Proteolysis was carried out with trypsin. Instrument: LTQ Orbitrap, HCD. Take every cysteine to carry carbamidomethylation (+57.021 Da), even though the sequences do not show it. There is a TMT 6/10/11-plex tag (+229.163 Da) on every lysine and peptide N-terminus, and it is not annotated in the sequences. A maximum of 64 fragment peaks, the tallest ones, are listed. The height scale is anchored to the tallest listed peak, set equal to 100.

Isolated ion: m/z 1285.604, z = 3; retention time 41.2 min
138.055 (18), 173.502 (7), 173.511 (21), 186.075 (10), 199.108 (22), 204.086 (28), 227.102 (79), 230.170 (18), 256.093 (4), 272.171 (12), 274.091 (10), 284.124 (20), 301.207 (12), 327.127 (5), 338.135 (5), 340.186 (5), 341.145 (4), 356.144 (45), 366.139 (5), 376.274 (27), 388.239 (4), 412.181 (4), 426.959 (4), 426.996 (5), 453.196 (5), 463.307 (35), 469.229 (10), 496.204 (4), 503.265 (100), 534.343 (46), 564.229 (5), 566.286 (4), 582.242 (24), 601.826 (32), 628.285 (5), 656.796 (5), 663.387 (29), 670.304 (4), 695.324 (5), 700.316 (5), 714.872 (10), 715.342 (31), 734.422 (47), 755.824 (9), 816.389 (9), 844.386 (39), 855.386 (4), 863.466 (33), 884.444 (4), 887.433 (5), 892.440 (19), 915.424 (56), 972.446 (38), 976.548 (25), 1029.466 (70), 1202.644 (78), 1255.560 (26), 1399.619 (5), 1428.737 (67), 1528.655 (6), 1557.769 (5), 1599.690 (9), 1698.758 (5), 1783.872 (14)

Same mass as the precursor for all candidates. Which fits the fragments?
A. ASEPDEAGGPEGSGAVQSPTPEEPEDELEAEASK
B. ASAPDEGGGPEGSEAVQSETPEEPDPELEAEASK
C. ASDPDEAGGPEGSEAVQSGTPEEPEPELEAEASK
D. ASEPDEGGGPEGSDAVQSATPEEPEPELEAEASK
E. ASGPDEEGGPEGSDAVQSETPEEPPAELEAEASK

Best fit: C

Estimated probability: 0.99
Peak annotations: b(3) at 503.265, PE internal at 227.102, y(9) at 1202.644, b(9) at 1029.466, y(11) at 1428.737, b(7) at 915.424, y(5) at 734.422, y(3) at 534.343, PEE internal at 356.144, b(6) at 844.386, b(8) at 972.446, y(2) at 463.307, y(6) at 863.466, y(9)²⁺ at 601.826, b(5) at 715.342, y(4) at 663.387, y(1) at 376.274, b(11) at 1255.560, y(7) at 976.548, PEEPE internal at 582.242, TP internal at 199.108, GPE internal at 284.124, y(14)²⁺ at 892.440, intact tag at 230.170, y(14) at 1783.872, b(1) at 301.207, EPEL internal at 469.229, y(11)²⁺ at 714.872, a(6) at 816.389, b(15) at 1599.690, b(14) at 1528.655, b(13) at 1399.619, a(7) at 887.433, PEE-H2O internal at 338.135, PEEP internal at 453.196, PEPELE internal at 695.324, PEL internal at 340.186, y(12) at 1557.769, b(16) at 1698.758, GGPE internal at 341.145, b(2) at 388.239